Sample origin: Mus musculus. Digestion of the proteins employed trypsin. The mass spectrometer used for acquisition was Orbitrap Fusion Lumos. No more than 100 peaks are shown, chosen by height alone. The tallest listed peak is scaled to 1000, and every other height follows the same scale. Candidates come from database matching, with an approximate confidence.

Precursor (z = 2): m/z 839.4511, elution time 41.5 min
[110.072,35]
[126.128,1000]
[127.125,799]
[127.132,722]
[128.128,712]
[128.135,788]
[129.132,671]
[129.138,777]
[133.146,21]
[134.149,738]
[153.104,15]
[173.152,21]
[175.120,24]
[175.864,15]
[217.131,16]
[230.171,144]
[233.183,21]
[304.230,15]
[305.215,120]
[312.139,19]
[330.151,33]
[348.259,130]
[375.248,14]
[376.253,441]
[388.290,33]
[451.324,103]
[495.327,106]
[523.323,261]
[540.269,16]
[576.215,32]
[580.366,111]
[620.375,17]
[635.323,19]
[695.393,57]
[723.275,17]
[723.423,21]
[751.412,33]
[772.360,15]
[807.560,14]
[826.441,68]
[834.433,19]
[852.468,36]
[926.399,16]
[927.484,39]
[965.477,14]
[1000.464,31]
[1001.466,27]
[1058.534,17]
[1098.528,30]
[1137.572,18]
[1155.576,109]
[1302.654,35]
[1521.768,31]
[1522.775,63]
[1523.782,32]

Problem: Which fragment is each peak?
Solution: reporter ion (126.128); reporter ion (127.125); reporter ion (127.132); reporter ion (128.128); reporter ion (128.135); reporter ion (129.132); reporter ion (129.138); reporter ion (133.146); reporter ion (134.149); whole tag (305.215); PMT-H2O internal (312.139); PMT internal (330.151); a1 (348.259); b1 (376.253); y1 (451.324); a2 (495.327); b2 (523.323); PMTMD internal (576.215); y2 (580.366); b3 (620.375); y3 (695.393); a4 (723.423); b4 (751.412); y4 (826.441); b5 (852.468); y5 (927.484); y6 (1058.534); b7 (1098.528); y7-H2O (1137.572); y7 (1155.576); y8 (1302.654)

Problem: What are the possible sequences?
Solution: [+304.2071]-AFPMTMDEK[+304.2071]
Confidence in the match: near certain, 99%